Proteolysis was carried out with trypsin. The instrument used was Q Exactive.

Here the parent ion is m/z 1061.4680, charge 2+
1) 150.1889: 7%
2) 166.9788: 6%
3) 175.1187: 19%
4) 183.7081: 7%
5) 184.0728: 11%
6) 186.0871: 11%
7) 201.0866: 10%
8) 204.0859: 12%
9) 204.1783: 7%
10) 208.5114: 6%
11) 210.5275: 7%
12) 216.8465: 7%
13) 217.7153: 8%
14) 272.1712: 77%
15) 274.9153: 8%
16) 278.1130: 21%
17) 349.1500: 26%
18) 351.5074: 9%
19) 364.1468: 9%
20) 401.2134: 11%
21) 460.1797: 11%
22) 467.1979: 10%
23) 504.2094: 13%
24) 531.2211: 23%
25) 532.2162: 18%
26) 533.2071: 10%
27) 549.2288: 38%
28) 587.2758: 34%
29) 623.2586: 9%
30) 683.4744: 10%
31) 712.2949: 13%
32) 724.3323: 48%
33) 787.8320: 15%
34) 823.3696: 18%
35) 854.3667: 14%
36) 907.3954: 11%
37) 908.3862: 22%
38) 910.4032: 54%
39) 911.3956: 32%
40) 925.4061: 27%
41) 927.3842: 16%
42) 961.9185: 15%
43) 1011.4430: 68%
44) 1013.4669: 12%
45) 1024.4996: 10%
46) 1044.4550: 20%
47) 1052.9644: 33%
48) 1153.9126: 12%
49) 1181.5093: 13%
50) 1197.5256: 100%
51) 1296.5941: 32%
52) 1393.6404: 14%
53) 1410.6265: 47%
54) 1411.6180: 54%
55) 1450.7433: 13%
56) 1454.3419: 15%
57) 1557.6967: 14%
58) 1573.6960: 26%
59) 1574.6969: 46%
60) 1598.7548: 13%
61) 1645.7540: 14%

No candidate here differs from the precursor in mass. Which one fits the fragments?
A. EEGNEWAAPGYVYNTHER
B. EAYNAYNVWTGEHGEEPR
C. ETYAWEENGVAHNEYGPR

EAYNAYNVWTGEHGEEPR, choice B.

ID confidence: 99%
What each peak is: y1+ (175.1187) | internal NA (186.0871) | b2+ (201.0866) | y2+ (272.1712) | internal YN (278.1130) | internal AYN (349.1500) | b3+ (364.1468) | y3+ (401.2134) | b4-H2O+ (460.1797) | b5-H2O+ (531.2211) | b5+ (549.2288) | y5+ (587.2758) | b6+ (712.2949) | y6+ (724.3323) | b14-H2O++ (787.8320) | b8-H2O+ (907.3954) | b8-NH3+ (908.3862) | y8+ (910.4032) | b8+ (925.4061) | y9+ (1011.4430) | precursor-NH3++ (1052.9644) | y10+ (1197.5256) | y11+ (1296.5941) | y12+ (1410.6265) | y12+ isotope (1411.6180) | y13+ (1573.6960) | y13+ isotope (1574.6969)